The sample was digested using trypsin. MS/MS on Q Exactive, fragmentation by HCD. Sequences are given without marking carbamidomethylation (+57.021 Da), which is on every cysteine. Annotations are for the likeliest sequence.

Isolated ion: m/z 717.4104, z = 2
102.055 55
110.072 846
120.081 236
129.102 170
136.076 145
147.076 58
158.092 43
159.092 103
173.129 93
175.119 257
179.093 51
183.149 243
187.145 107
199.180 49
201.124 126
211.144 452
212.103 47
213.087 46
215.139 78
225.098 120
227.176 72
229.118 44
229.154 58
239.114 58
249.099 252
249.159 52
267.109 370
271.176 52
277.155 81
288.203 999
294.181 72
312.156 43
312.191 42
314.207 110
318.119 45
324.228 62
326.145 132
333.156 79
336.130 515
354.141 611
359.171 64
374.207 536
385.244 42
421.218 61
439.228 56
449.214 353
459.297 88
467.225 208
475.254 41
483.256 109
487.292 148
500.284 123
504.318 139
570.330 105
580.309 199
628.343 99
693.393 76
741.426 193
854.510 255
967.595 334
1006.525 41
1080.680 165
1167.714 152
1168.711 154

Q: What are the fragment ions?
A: 102.055 a1, 110.072 imm H, 158.092 y1-NH3, 173.129 int(SI-CO), 175.119 y1, 199.180 int(IL-CO), 201.124 int(SI), 213.087 int(PD), 225.098 int(HS), 227.176 int(IL), 229.118 int(DL), 239.114 a2, 249.099 b2-H2O, 267.109 b2, 271.176 y2-NH3, 288.203 y2, 314.207 int(SIL), 326.145 a3, 336.130 b3-H2O, 354.141 b3, 439.228 a4, 449.214 b4-H2O, 467.225 b4, 483.256 y4-NH3, 500.284 y4, 580.309 b5, 628.343 y5, 693.393 b6, 741.426 y6, 854.510 y7, 967.595 y8, 1080.680 y9, 1167.714 y10, 1168.711 y10 M+1

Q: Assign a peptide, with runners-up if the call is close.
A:
* (+42.01)-SHSILLIQPDLR - 99%

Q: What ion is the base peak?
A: For m/z 288.203, the assignment is y2: the last 2 residues (LR), charge 1+.

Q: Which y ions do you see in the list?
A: y1, y2, y4, y5, y6, y7, y8, y9 and y10.

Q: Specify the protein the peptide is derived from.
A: GYF domain-containing protein (A0A1I8H9G3), residues 398 to 409 (other genes whose proteins hold it: 3).

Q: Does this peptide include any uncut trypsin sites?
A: None were missed.